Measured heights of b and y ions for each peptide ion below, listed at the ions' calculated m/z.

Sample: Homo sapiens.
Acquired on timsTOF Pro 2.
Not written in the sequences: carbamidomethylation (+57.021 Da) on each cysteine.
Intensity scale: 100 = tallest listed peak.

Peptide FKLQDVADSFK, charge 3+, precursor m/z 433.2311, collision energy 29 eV
[276.171,100] "b2"
[294.181,90] "y2"
[381.213,19] "y3"
[389.255,92] "b3"
[496.240,16] "y4"
[517.313,92] "b4"
[567.277,93] "y5"
[576.290,60] "b10^2"
[632.340,59] "b5"
[666.346,46] "y6"
[731.409,46] "b6"
[781.373,49] "y7"
[1022.515,8] "y9"

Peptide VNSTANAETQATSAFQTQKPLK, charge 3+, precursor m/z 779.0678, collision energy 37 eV
[214.119,51] "b2"
[301.151,33] "b3"
[357.250,80] "y3"
[402.198,36] "b4"
[473.235,36] "b5"
[485.345,32] "y4"
[587.278,36] "b6"
[613.403,45] "y5"
[624.851,38] "y11^2"
[658.315,34] "b7"
[660.370,45] "y12^2"
[714.451,50] "y6"
[774.923,100] "y14^2"
[787.358,64] "b8"
[839.444,77] "y15^2"
[842.509,25] "y7"
[874.963,37] "y16^2"
[888.406,37] "b9"
[931.984,71] "y17^2"
[967.503,66] "y18^2"
[989.578,52] "y8"
[1016.464,21] "b10"
[1018.026,30] "y19^2"
[1060.615,26] "y9"
[1061.542,47] "y20^2"
[1118.564,32] "y21^2"
[1147.647,12] "y10"
[1248.695,20] "y11"
[1319.732,17] "y12"
[1447.790,9] "y13"

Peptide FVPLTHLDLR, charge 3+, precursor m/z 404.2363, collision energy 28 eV
[288.203,77] "y2"
[327.190,33] "y5^2"
[377.714,39] "y6^2"
[403.230,42] "y3"
[434.256,49] "y7^2"
[482.782,37] "y8^2"
[516.314,100] "y4"
[653.373,50] "y5"
[695.388,15] "b6"
[754.421,39] "y6"
[867.505,15] "y7"

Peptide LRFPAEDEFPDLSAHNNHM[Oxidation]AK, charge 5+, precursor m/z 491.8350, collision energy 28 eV
[357.700,53] "b6^2"
[417.261,71] "b3"
[502.244,37] "y4"
[513.233,51] "y9^2"
[569.775,51] "y10^2"
[585.351,100] "b5"
[627.288,7] "y11^2"
[675.815,42] "y12^2"
[730.330,55] "y6"
[749.349,52] "y13^2"
[759.367,52] "b13^2"
[829.420,32] "b7"
[867.389,29] "y7"
[958.463,22] "b8"
[1253.569,34] "y11"

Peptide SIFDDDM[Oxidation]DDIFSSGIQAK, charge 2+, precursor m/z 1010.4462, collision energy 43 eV
[346.208,100] "y3"
[516.314,83] "y5"
[578.246,69] "b5"
[690.378,86] "y7"
[837.446,37] "y8"
[840.308,44] "b7"
[950.531,54] "y9"
[1183.446,37] "b10"
[1557.674,56] "y14"

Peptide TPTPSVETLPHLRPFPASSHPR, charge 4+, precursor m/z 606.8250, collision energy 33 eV
[205.119,65] "y3^2"
[409.231,44] "y3"
[484.240,42] "b5"
[496.263,53] "y4"
[498.257,38] "y9^2"
[576.307,54] "y10^2"
[583.295,56] "y5"
[583.309,81] "b6"
[632.849,52] "y11^2"
[637.343,32] "b12^2"
[654.332,77] "y6"
[701.379,65] "y12^2"
[712.351,51] "b7"
[749.905,100] "y13^2"
[751.385,47] "y7"
[806.447,29] "y14^2"
[813.399,64] "b8"
[856.971,62] "y15^2"
[921.492,71] "y16^2"
[921.499,44] "b17^2"
[971.026,33] "y17^2"
[995.506,45] "y9"
[1014.542,37] "y18^2"
[1151.607,35] "y10"

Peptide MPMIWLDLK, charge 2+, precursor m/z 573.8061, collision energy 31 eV
[229.101,38] "b2"
[260.197,27] "y2"
[360.141,41] "b3"
[473.225,35] "b4"
[488.308,26] "y4"
[659.304,36] "b5"
[674.387,100] "y5"
[772.388,25] "b6"
[787.471,38] "y6"
[887.415,10] "b7"
[918.512,34] "y7"
[1015.565,26] "y8"

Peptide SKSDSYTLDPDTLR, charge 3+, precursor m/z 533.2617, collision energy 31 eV
[288.203,35] "y2"
[301.169,32] "y5^2"
[385.172,26] "b7^2"
[389.251,44] "y3"
[418.193,27] "b4"
[499.227,29] "b9^2"
[504.278,17] "y4"
[505.225,22] "b5"
[601.330,100] "y5"
[668.289,22] "b6"
[712.333,13] "b13^2"
[716.357,46] "y6"
[769.336,9] "b7"
[829.441,18] "y7"
[930.489,21] "y8"
[997.447,25] "b9"
[1209.527,17] "b11"

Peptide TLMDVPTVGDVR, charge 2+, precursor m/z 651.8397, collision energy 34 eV
[274.187,40] "y2"
[346.180,31] "b3"
[389.214,23] "y3"
[446.236,24] "y4"
[461.206,66] "b4"
[560.275,46] "b5"
[646.352,21] "y6"
[743.405,100] "y7"
[842.473,25] "y8"
[957.500,47] "y9"
[1029.492,29] "b10"
[1088.541,59] "y10"